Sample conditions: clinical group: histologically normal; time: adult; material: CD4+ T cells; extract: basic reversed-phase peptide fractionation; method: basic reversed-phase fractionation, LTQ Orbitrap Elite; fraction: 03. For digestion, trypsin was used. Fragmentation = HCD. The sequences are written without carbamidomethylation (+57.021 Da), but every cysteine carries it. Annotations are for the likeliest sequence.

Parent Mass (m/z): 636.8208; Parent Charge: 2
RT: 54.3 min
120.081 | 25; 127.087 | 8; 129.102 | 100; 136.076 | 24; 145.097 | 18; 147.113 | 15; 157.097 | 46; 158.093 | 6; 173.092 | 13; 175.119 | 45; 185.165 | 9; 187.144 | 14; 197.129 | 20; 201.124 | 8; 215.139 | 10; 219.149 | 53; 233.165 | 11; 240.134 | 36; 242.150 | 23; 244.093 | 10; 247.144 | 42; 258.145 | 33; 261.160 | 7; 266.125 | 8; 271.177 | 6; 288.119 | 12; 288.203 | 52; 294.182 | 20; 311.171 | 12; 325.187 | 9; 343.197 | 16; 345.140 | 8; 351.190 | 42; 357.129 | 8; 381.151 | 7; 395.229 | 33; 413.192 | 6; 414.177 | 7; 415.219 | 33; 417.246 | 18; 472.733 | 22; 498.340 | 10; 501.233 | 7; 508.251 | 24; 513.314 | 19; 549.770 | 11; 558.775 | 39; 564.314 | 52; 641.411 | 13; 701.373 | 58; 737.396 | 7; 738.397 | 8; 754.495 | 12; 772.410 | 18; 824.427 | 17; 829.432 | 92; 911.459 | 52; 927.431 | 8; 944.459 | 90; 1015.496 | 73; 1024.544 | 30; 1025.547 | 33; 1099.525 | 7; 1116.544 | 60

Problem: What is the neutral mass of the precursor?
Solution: The value is 1271.627 Da, the product of (m/z − 1.00728) and 2.

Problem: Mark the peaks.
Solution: y1 +R = 175.12; y2 +L = 288.20; y3 +E = 417.25; y4 +F = 564.31; y5 +H = 701.37; y5^2 = 351.19; y6 +A = 772.41; y7 +G = 829.43; y7^2 = 415.22; y8 +D = 944.46; y8^2 = 472.73; y9 +A = 1015.50; y9^2 = 508.25; y10 +T = 1116.54; y10^2 = 558.78; b1 +[Carbamyl]-I = 157.10; b2 +T = 258.15; b5 +ADG = 501.23; b10^2 = 549.77; y1-17 = 158.09; y2-17 = 271.18; y8-17 = 927.43; y10-17 = 1099.53; b2-18 = 240.13; b3-18 = 311.17; a1 = 129.10; int. TA-28 = 145.10; int. TA = 173.09; int. ADG = 244.09; int. GAH = 266.13; int. TAD = 288.12; int. TADG = 345.14; int. DGAH = 381.15; int. GAHF = 413.19; int. HFE = 414.18; imm F = 120.08

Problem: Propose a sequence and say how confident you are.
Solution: [Carbamyl]-ITADGAHFELR
Estimated confidence: 0.99

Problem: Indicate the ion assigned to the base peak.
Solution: At m/z 129.102 the ion is a1, which denotes the first residue (I), charge 1+, minus CO.